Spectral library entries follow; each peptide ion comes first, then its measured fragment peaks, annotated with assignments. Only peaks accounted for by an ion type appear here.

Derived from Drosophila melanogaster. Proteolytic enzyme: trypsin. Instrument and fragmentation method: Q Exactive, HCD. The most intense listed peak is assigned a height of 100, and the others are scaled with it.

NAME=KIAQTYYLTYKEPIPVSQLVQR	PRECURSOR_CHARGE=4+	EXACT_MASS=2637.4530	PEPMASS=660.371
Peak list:
101.071 | 22 <Q immonium>
102.055 | 13 <E immonium>
136.075 | 100 <Y immonium>
175.119 | 27 <y1+>
303.177 | 14 <y2+>
402.245 | 37 <y3+>
463.773 | 21 <y8++>
515.331 | 33 <y4+>
643.394 | 14 <y5+>
705.392 | 12 <b6+>
730.422 | 85 <y6+>
751.894 | 18 <b12++>
752.398 | 24 <b12++ iso1>
800.426 | 14 <b13++>
800.925 | 18 <b13++ iso1>
829.491 | 16 <y7+>
856.968 | 20 <b14++>
857.467 | 25 <b14++ iso1>
868.463 | 16 <b7+>
926.541 | 32 <y8+>
$$$$
Confidence: almost certain, 99%

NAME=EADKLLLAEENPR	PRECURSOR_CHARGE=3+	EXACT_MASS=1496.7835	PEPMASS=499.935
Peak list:
102.055 | 55 <a1+>
158.092 | 17 <y1-NH3+>
173.092 | 30 <a2+>
175.119 | 68 <y1+>
201.086 | 24 <b2+>
255.145 | 43 <y2-NH3+>
272.171 | 60 <y2+>
369.186 | 16 <y3-NH3+>
386.213 | 47 <y3+>
494.260 | 15 <precursor-NH3+++>
497.241 | 13 <y4-H2O+>
515.256 | 73 <y4+>
539.282 | 67 <b5-H2O+>
557.296 | 11 <b5+>
626.288 | 16 <y5-H2O+>
644.299 | 81 <y5+>
652.368 | 52 <b6-H2O+>
670.374 | 16 <b6+>
715.336 | 100 <y6+>
765.443 | 17 <b7-H2O+>
828.421 | 21 <y7+>
$$$$
Confidence: almost certain, 99%

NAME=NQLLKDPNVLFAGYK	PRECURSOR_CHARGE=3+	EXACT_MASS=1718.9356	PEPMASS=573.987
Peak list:
101.071 | 10 <Q immonium>
120.081 | 100 <F immonium>
129.102 | 75 <y1-H2O+>
130.086 | 17 <y1-NH3+>
136.076 | 44 <Y immonium>
147.113 | 29 <y1+>
184.108 | 12 <int PN-CO>
212.103 | 9 <int PN>
226.083 | 21 <b2-NH3+>
242.186 | 8 <int LK>
243.108 | 29 <b2+>
276.136 | 6 <int FAG>
310.176 | 10 <y2+>
311.172 | 9 <int PNV>
356.191 | 14 <b3+>
357.213 | 9 <int LKD>
367.198 | 18 <y3+>
438.236 | 21 <y4+>
470.300 | 7 <int LLKD>
585.303 | 37 <y5+>
626.338 | 7 <y11++>
698.387 | 29 <y6+>
712.393 | 6 <b6+>
797.457 | 8 <y7+>
923.496 | 7 <b8+>
1008.547 | 18 <y9+>
1123.575 | 9 <y10+>
$$$$
Confidence: almost certain, 99%

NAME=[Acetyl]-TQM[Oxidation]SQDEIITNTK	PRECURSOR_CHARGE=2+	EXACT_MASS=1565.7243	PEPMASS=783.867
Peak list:
101.071 | 48 <Q immonium>
102.056 | 15 <E immonium>
129.102 | 100 <y1-H2O+>
130.086 | 24 <y1-NH3+>
147.113 | 53 <y1+>
248.160 | 47 <y2+>
254.113 | 53 <b2-H2O+>
272.125 | 17 <b2+>
362.204 | 20 <y3+>
401.147 | 24 <b3-H2O+>
463.249 | 56 <y4+>
576.337 | 28 <y5+>
933.496 | 30 <y8+>
1148.575 | 15 <y10+>
$$$$
Confidence: almost certain, 99%

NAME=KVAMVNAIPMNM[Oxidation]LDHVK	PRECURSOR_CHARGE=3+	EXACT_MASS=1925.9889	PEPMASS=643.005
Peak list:
104.053 | 17 <M immonium>
110.071 | 62 <H immonium>
129.102 | 100 <y1-H2O+>
130.086 | 29 <y1-NH3+>
147.113 | 47 <y1+>
285.155 | 15 <int VNA>
299.171 | 25 <int NAI>
357.701 | 18 <b7++>
383.239 | 32 <y3+>
416.193 | 16 <int AMVN>
430.248 | 21 <b4+>
498.268 | 16 <y4+>
518.765 | 15 <y9-CH4SO++>
529.319 | 25 <b5+>
550.764 | 39 <y9++>
626.333 | 20 <b6-NH3+>
686.403 | 17 <a7+>
697.367 | 21 <b7-NH3+>
714.395 | 94 <b7+>
808.433 | 20 <y7-CH4SO+>
827.485 | 22 <b8+>
872.425 | 21 <y7+>
1036.522 | 82 <y9-CH4SO+>
1100.520 | 69 <y9+>
$$$$
Confidence: highly likely, 90%
Lower-ranked matches: KVAMVNAIPM[Oxidation]NMLDHVK | less likely, 5%

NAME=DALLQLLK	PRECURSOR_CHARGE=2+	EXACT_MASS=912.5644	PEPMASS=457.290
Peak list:
101.071 | 14 <Q immonium>
129.102 | 72 <y1-H2O+>
130.086 | 31 <y1-NH3+>
147.113 | 49 <y1+>
159.076 | 100 <a2+>
187.071 | 45 <b2+>
242.186 | 8 <y2-H2O+>
260.197 | 23 <y2+>
300.155 | 18 <b3+>
355.234 | 56 <int LLQ>
373.281 | 19 <y3+>
413.243 | 4 <b4+>
468.316 | 11 <int LLQL>
483.326 | 7 <y4-H2O+>
484.315 | 17 <y4-NH3+>
501.339 | 22 <y4+>
614.423 | 54 <y5+>
727.506 | 23 <y6+>
$$$$
Confidence: almost certain, 99%